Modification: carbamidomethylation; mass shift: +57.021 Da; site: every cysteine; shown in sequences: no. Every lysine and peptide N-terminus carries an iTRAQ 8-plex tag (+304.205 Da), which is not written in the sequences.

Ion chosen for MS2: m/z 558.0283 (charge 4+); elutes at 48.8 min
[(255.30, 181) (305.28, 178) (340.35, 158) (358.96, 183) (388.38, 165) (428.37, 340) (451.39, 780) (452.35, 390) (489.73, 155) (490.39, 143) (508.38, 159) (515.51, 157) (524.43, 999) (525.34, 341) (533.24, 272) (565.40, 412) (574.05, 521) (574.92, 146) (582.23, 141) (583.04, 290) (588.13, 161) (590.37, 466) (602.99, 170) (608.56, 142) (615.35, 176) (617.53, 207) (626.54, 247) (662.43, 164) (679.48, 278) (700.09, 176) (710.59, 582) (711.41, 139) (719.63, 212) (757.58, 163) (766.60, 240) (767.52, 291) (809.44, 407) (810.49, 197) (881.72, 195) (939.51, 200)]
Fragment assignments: 451.39 y1; 565.40 y2; 679.48 y3; 340.35 y3++; 700.09 y10++; 757.58 y11++; 615.35 b2; 719.63 b10++; 710.59 b10-H2O++; 533.24 y7++ or b6++; 574.05 b7-H2O++ or y8-H2O++; 583.04 y8++ or b7++; 617.53 b8-H2O++ or y9-H2O++; 626.54 y9++ or b8++
Proposed peptides:
- M(ox)YTDM(ox)SVSADLNNK - near certain
Mods: oxidation on M1 and oxidation on M5
Elemental formula: C79[13C]14H153N23[15N]2O33S2
Mass error: -3.3 ppm
Measured neutral mass: 2228.084 Da
Residues the ladder does not order: M1-Y2, M5-D10

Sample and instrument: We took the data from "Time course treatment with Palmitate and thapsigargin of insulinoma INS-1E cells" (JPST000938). The sample comes from Rattus rattus. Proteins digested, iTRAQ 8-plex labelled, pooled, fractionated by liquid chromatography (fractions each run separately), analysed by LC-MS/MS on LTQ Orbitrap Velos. Experimental condition: material: INS-1E insulinoma cells; strain: INS-1E. Digestion: trypsin. Mass spectrometer: LTQ Orbitrap Velos. Fragmentation method: CID. Fragment tolerance: 0.5 m/z.